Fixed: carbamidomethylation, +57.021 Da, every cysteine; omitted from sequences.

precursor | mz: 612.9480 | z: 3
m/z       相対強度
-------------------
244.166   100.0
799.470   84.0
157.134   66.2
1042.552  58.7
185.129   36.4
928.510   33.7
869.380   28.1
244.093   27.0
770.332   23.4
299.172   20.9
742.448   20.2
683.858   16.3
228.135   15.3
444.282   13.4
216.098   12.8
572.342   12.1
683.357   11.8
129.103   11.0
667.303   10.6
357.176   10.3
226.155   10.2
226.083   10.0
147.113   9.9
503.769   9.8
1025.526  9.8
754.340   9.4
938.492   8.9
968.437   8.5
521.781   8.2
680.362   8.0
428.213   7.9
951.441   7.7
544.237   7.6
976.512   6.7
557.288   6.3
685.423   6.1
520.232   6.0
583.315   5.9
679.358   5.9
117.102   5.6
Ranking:
- REEEPEVVDSFDTER, highly likely, 90%
Elemental formula: C76H117N21O32
Calculated monoisotopic mass: 1835.8174 Da
Mass error: +2.6 ppm
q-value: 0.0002
Source protein: Large ribosomal subunit protein mL55 (Mrpl55, Q9CZ83)
Assigned peaks:
- 869.380: y7
- 770.332: b6
- 667.303: y5
- 754.340: y6
- 968.437: y8
- 951.441: b8-NH3
- 544.237: b4
- 520.232: y4
Probably mixed in: ALNEGGLQSIPK, charge 2, m/z 613.84; its peaks: y1 147.113, b2 185.129, y2 244.166, b3 299.172, b4 428.213, y4 444.282, y5 572.342, y6 685.423, y7 742.448, y8 799.470, y9 928.510, y10 1042.552

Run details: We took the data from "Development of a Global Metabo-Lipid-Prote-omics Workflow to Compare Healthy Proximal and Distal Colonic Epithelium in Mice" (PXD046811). The sample material stems from Mus musculus. Sample conditions: genotype: wild type; health: healthy. The enzyme used for digestion was trypsin. The mass spectrometer used was Q Exactive HF-X, with HCD as the fragmentation method.